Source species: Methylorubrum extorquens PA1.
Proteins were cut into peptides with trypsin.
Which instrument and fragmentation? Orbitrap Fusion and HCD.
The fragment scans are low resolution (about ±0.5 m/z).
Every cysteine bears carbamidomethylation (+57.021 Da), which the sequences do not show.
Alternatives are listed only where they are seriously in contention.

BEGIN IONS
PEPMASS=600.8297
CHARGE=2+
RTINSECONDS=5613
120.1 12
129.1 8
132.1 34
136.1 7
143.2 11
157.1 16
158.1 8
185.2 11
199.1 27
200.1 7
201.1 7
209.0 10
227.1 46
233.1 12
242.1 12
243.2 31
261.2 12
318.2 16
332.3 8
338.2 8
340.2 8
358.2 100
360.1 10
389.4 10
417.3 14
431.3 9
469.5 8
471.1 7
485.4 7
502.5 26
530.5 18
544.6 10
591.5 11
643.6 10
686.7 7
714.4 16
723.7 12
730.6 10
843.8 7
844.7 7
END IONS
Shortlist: {"IGPYVLAEPEL": 0.99}
Calculated mass: 1199.6438 Da; Bonds covered: 6 of 10; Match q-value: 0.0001; From protein: Response regulatory domain-containing protein (BK022_15055, A0A1S1P7Z8); Position in protein: 103-113; Taxon: Methylorubrum extorquens; Order taken from the database: I1-Y4, L6-A7
Ion assignments: y3 358.2 | y1 132.1 | y2-H2O 243.2 | b5 530.5 | b7 714.4 | y2 261.2 | a2 143.2 | b4 431.3 | y3-H2O 340.2 | imm Y 136.1